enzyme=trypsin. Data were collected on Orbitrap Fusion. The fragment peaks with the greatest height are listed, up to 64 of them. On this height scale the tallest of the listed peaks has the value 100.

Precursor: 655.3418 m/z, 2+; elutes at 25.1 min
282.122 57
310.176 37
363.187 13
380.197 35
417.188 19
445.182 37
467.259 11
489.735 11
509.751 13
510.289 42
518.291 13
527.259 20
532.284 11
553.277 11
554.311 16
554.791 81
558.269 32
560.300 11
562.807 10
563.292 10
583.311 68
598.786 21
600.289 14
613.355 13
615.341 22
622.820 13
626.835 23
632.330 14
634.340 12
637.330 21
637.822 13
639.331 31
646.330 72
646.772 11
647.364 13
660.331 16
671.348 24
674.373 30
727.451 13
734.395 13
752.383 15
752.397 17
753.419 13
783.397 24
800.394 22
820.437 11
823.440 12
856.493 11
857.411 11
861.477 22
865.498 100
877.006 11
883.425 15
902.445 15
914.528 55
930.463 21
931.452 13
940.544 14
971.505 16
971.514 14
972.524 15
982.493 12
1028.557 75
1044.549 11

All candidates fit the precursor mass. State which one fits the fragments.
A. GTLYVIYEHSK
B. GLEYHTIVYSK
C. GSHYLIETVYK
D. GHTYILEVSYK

GSHYLIETVYK (C). How many b and y ions match? 2 for A, 2 for B, 12 for C and 2 for D.

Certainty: 99%
Annotated peaks:
310.176 y2 +YK
510.289 y4 +TV
639.331 y5 +E
865.498 y7 +LI
1028.557 y8 +Y
583.311 y9++ +H
626.835 y10++ +S
282.122 b3 +GSH
445.182 b4 +Y
558.269 b5 +L
671.348 b6 +I
800.394 b7 +E
734.395 y6-H2O
883.425 b8-H2O
982.493 b9-H2O
417.188 a4
646.330 precursor-H2O++